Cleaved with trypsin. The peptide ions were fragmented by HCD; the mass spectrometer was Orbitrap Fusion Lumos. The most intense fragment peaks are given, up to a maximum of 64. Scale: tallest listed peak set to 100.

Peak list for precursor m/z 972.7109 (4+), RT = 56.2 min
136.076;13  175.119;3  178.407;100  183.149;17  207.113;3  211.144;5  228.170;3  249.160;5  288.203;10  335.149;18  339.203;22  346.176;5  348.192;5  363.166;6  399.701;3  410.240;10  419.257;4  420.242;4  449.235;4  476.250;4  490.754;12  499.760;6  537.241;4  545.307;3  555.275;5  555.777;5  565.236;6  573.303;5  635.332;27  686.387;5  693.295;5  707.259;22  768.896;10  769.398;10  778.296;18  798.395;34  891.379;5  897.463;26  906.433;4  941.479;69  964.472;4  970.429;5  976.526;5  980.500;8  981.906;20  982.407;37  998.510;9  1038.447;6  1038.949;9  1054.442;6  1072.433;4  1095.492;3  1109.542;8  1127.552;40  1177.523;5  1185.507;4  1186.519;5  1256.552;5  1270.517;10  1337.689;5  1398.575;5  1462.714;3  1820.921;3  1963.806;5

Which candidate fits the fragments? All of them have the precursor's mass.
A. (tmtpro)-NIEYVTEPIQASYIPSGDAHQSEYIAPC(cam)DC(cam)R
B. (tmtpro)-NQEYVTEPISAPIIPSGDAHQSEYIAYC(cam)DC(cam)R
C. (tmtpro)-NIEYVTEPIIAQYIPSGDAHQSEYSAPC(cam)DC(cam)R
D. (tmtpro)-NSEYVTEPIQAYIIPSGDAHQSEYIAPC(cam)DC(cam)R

D; (tmtpro)-NSEYVTEPIQAYIIPSGDAHQSEYIAPC(cam)DC(cam)R. Matched b and y fragment ions: 11 for A, 3 for B, 5 for C and 17 for D.

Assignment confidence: high, 99%
Annotated peaks: 175.119 y1, 335.149 y2, 707.259 y5, 778.296 y6, 891.379 y7, 1054.442 y8, 1270.517 y10, 1398.575 y11, 981.906 y17++, 1038.447 y18++, 419.257 b1, 635.332 b3, 798.395 b4, 897.463 b5, 998.510 b6, 1127.552 b7, 1337.689 b9, 980.500 b6-H2O, 1109.542 b7-H2O, 339.203 int. PIQ, 348.192 int. AYI, 363.166 int. QAY, 410.240 int. PIQA, 476.250 int. IQAY, 565.236 int. PSGDAH, 573.303 int. PIQAY, 686.387 int. PIQAYI, 136.076 immonium Y, 982.407 y17++ isotope, 1038.949 y18++ isotope